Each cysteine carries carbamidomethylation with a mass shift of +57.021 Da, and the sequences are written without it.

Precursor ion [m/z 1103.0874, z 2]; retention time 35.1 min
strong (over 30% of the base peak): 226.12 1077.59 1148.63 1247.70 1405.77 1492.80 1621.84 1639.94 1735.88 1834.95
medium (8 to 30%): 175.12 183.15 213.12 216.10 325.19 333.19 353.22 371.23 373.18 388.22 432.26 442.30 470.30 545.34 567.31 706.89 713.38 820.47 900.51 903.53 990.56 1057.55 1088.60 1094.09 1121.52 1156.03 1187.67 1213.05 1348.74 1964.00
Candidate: KIEVNESGTVASSSTAVIVSAR (99%)
Modifications: none; Mass error: -2.1 ppm; Measured neutral mass: 2204.160 Da; Stretches of unproven order: K1-I2, S14-V17, S20-A21
Ions assigned: 1148.63 y12, 1492.80 y16, 1735.88 y18, 1405.77 y15, 1077.59 y11, 1247.70 y13, 1621.84 y17, 1834.95 y19, 333.19 y3, 432.26 y4, 545.34 y5, 1348.74 y14, 990.56 y10, 175.12 y1, 371.23 b3, 470.30 b4, 1094.09 parent-H2O++, 1964.00 y20, 442.30 a4, 903.53 y9, 713.38 b6, 567.31 b5-NH3, 1057.55 b10, 353.22 b3-H2O

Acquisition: Organism: Homo sapiens. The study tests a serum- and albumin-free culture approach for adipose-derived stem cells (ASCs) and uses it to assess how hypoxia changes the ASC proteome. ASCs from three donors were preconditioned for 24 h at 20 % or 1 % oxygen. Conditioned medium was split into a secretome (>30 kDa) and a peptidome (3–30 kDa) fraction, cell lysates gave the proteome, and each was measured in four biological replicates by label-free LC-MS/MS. Sample conditions: strain: primary adipose-derived stem cells; medium: StemPro E8 serum- and albumin-free medium; time: 24 h preconditioning; method: nanoUPLC C18 reversed phase, Q Exactive Plus, positive mode, label-free. Fragmented using HCD.